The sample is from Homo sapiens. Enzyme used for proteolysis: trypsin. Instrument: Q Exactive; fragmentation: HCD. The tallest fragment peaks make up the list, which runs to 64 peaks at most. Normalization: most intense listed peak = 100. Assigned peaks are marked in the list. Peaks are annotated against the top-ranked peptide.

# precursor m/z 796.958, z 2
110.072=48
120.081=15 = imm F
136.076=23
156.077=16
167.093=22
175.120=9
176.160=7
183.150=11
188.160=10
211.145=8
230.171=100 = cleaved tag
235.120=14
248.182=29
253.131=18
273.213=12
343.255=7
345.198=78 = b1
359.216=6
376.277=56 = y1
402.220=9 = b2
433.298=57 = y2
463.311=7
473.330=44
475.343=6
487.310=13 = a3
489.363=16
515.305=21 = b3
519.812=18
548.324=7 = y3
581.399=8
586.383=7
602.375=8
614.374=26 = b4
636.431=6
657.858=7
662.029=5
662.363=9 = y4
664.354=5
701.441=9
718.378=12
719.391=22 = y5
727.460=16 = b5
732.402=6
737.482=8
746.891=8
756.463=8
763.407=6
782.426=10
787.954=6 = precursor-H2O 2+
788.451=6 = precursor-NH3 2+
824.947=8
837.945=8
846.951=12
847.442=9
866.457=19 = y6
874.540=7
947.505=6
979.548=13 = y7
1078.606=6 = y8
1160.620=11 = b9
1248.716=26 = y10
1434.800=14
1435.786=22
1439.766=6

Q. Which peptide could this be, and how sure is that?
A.
  [TMT6plex]-N[Deamidated]GLVLFGNDGK[TMT6plex]	0.99

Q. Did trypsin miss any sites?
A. None.

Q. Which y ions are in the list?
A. y1, y2, y3, y4, y5, y6, y7, y8 and y10.

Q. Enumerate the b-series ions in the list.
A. b1, b2, b3, b4, b5 and b9.

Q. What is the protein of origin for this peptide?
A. Mitochondrial 10-formyltetrahydrofolate dehydrogenase (ALDH1L2, Q3SY69), residues 296 to 306.